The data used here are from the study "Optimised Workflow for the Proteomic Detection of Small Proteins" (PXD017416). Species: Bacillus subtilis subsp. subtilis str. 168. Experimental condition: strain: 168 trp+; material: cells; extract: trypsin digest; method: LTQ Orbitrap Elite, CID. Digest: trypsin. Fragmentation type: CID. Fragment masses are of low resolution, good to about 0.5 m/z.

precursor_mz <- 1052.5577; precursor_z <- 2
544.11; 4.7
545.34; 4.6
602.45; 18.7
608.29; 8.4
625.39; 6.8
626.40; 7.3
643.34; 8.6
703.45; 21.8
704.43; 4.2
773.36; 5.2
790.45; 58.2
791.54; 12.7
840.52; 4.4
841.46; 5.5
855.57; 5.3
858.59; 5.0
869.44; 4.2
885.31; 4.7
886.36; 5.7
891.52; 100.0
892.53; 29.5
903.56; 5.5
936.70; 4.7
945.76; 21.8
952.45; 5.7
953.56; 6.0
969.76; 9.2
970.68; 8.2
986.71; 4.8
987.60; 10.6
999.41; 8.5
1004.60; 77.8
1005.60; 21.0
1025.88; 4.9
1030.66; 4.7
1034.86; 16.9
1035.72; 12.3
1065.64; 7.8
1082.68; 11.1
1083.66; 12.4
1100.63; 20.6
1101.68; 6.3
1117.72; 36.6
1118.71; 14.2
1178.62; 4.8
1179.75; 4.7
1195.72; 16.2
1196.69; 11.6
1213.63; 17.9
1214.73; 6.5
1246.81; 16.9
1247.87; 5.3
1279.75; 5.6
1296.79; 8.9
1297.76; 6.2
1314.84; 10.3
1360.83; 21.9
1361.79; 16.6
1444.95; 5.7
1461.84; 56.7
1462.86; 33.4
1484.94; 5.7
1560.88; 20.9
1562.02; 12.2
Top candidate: TISNQVTNEIITSTGGDLLK, 0.99
Modified residues: none
Formula: C89H154N24O34
Bonds covered: 12 of 19
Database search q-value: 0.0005
From protein: Uncharacterized protein YmcA (ymcA, O31779)
Residues: 108-127
Protein's organism: Bacillus subtilis
Precursor neutral mass: 2103.101 Da
Peptide ends: one end was not made by the enzyme
Order taken from the database: T1-I2, S3-Q5, G16-K20
Ion assignments:
| m/z | ion |
|---|---|
| 545.34 | y5 |
| 602.45 | y6 |
| 625.39 | b6-H2O |
| 626.40 | b6-NH3 |
| 643.34 | b6 |
| 703.45 | y7 |
| 704.43 | y7 M+1 |
| 773.36 | y8-NH3 |
| 790.45 | y8 |
| 791.54 | y8 M+1 |
| 840.52 | b8-H2O |
| 841.46 | b8-NH3 |
| 858.59 | b8 |
| 891.52 | y9 |
| 892.53 | y9 M+1 |
| 945.76 | y18²⁺ |
| 986.71 | y10-H2O |
| 987.60 | b9 or y10-NH3 |
| 1004.60 | y10 |
| 1005.60 | y10 M+1 |
| 1082.68 | b10-H2O |
| 1083.66 | b10-NH3 |
| 1100.63 | b10 |
| 1101.68 | b10 M+1 |
| 1117.72 | y11 |
| 1118.71 | y11 M+1 |
| 1195.72 | b11-H2O |
| 1213.63 | b11 |
| 1214.73 | b11 M+1 |
| 1246.81 | y12 |
| 1247.87 | y12 M+1 |
| 1296.79 | b12-H2O |
| 1314.84 | b12 |
| 1360.83 | y13 |
| 1361.79 | y13 M+1 |
| 1461.84 | y14 |
| 1462.86 | y14 M+1 |
| 1484.94 | b14-H2O |
| 1560.88 | y15 |
| 1562.02 | y15 M+1 |